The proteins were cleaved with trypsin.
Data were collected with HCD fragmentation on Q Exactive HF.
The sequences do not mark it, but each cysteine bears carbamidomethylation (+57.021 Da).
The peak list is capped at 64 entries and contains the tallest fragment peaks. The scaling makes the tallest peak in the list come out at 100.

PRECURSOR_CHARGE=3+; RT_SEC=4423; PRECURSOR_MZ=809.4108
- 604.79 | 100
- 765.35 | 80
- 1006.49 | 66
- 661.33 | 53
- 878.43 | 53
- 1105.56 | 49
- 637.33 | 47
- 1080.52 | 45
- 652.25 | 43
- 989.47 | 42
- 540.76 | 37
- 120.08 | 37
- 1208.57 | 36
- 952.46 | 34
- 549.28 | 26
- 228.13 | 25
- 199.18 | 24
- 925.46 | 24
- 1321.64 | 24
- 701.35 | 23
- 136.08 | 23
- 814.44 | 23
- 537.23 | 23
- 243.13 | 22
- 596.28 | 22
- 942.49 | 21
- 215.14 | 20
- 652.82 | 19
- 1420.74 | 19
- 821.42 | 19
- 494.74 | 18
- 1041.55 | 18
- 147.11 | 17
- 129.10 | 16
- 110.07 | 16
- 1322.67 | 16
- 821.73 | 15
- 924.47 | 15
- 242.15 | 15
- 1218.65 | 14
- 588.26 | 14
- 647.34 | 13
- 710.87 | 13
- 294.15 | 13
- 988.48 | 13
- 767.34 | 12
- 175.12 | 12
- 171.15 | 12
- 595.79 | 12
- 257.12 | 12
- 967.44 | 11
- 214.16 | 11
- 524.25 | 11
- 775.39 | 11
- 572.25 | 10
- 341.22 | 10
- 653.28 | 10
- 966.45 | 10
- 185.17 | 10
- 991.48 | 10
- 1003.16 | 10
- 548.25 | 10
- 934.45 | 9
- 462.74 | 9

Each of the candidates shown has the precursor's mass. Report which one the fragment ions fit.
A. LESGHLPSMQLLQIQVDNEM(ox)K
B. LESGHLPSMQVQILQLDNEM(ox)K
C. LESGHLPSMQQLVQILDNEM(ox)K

C, which is LESGHLPSMQQLVQILDNEM(ox)K. Matched b and y ions: 11 for A, 15 for B and 22 for C.

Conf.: 0.99
Fragment annotation: 147.11 (y1); 294.15 (y2); 537.23 (y4); 652.25 (y5); 765.35 (y6); 878.43 (y7); 1006.49 (y8); 1105.56 (y9); 1218.65 (y10); 243.13 (b2); 524.25 (b5); 637.33 (b6); 821.42 (b8); 952.46 (b9); 1080.52 (b10); 540.76 (b10 2+); 1208.57 (b11); 604.79 (b11 2+); 1321.64 (b12); 661.33 (b12 2+); 1420.74 (b13); 710.87 (b13 2+); 129.10 (y1-H2O); 588.26 (y5-CH4SO); 701.35 (y6-CH4SO); 814.44 (y7-CH4SO); 942.49 (y8-CH4SO); 988.48 (y8-H2O); 989.47 (y8-NH3); 494.74 (y8-H2O 2+); 1041.55 (y9-CH4SO); 934.45 (b9-H2O); 595.79 (b11-H2O 2+); 596.28 (b11-NH3 2+); 652.82 (b12-NH3 2+); 215.14 (a2); 214.16 (internal-QL-CO); 228.13 (internal-VQ); 242.15 (internal-QL); 257.12 (internal-QQ); 341.22 (internal-QLV); 572.25 (internal-PSMQQ); 110.07 (immonium H)